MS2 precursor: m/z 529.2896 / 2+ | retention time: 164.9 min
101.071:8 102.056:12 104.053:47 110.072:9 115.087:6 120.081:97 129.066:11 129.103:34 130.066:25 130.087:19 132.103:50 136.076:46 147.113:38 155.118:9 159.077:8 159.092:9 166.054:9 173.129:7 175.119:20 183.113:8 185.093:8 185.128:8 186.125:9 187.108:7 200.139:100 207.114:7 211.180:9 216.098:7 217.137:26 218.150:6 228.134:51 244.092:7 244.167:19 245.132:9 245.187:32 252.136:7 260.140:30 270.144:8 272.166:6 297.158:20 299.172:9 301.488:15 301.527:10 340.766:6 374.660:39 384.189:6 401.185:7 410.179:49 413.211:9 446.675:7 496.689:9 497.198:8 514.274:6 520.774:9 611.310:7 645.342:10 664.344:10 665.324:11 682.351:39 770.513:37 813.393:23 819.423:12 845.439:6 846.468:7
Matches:
1. NIANPTAMLL [firm]
Modified residues: none; Calculated mass: 1056.5638 Da; Backbone bonds with an ion: 7 of 9; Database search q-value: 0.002; Observed mass: 1056.565 Da; Specificity: one end was not made by the enzyme; Order taken from the database: N1-I2, P5-T6
Peak assignments: y1 at 132.103, y2 at 245.187, b2 at 228.134, b3 at 299.172, b4 at 413.211, b6 at 611.310, b7 at 682.351, b8 at 813.393, b7-H2O at 664.344, b7-NH3 at 665.324, a2 at 200.139, p-NH3 2+ at 520.774, internal-PTA-H2O at 252.136, internal-PTA at 270.144, internal-ANPT at 384.189, internal-PTAM at 401.185, internal-PTAML at 514.274, imm(M) at 104.053

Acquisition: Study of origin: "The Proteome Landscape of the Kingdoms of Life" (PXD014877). The sample: organism: Gallus gallus; fraction: high-pH fraction 7. The peptides result from digestion with trypsin. For these measurements the instrument was Q Exactive and fragmentation was done by HCD.